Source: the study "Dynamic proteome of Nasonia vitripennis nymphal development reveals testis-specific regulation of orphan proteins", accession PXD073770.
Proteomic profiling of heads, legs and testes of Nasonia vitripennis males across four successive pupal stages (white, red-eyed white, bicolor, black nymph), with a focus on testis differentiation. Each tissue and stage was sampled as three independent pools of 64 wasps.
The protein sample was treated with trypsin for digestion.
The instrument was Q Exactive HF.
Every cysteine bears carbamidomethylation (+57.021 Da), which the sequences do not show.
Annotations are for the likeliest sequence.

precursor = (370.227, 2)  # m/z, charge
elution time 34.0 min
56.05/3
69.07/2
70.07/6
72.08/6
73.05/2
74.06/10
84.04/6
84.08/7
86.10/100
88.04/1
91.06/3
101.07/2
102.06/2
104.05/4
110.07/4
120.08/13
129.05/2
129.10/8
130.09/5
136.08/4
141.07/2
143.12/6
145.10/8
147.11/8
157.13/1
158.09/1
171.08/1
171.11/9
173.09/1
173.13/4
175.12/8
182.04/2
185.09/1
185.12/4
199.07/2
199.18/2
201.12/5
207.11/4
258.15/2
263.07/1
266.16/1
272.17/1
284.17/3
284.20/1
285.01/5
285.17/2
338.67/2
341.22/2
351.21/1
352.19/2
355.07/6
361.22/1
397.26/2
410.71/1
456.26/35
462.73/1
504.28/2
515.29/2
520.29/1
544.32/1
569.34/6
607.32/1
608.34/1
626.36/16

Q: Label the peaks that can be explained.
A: imm(P) = 70.07, imm(L/I) = 86.10, a2 = 143.12, y1-17 = 158.09, b2 = 171.11, int. IS-28 = 173.13, y1 = 175.12, int. SP = 185.09, int. IS = 201.12, int. GIS = 258.15, y2 = 272.17, b3 = 284.20, y5(2+) = 285.17, y3-18 = 351.21, y3-17 = 352.19, parent-18(2+) = 361.22, y4 = 456.26, y5 = 569.34, y6 = 626.36

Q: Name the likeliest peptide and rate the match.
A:
#1 LGISPPR | confident, 99%

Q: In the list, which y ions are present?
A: y1, y2, y4, y5 and y6.

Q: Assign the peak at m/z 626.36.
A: The ion y6 gives the peak at m/z 626.36; it corresponds to the last 6 residues (GISPPR), charge 1+.

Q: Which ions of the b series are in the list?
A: b2 and b3.

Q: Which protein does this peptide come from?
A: AAA+ ATPase domain-containing protein (A0A7M7QEI5), residues 305 to 311; it is shared, with other genes numbering 4.